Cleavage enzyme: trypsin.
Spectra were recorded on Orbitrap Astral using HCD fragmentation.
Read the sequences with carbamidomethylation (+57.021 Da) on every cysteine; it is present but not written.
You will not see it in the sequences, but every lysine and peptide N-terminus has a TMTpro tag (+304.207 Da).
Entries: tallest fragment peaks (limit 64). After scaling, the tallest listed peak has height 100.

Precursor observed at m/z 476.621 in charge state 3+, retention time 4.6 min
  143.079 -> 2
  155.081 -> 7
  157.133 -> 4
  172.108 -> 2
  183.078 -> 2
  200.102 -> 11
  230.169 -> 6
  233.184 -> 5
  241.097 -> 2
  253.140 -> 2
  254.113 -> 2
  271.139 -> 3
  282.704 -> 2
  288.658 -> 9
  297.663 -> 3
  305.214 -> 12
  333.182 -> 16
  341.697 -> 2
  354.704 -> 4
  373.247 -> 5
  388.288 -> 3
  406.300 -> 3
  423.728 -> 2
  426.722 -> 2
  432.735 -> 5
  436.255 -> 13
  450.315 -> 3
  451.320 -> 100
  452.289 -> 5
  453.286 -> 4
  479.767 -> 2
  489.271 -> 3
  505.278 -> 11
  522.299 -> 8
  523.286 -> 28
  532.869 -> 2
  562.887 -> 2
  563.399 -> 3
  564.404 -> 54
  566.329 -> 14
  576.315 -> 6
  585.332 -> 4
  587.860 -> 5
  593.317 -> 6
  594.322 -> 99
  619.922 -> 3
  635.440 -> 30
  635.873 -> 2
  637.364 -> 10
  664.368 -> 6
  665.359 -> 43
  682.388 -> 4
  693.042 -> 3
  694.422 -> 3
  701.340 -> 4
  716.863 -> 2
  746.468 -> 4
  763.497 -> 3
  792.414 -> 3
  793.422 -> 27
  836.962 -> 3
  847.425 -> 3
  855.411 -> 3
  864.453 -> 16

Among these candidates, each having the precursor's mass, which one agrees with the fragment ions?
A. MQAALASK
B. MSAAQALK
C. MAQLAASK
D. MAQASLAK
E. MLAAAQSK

B
For the b and y ions, the match counts are 2 for A, 12 for B, 2 for C, 4 for D and 2 for E.

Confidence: 99%
Assigned peaks: 451.320: y1, 594.322: b3, 564.404: y2, 665.359: b4, 635.440: y3, 523.286: b2, 793.422: b5, 864.453: b6, 566.329: a3, 436.255: b1, 305.214: intact tag, 200.102: int. AQ, 505.278: b2-H2O, 637.364: a4, 576.315: b3-H2O, 453.286: y6 2+, 746.468: y4-NH3, 271.139: int. AAQ, 763.497: y4, 847.425: b6-NH3, 282.704: y2 2+, 143.079: int. AA, 172.108: int. AQ-CO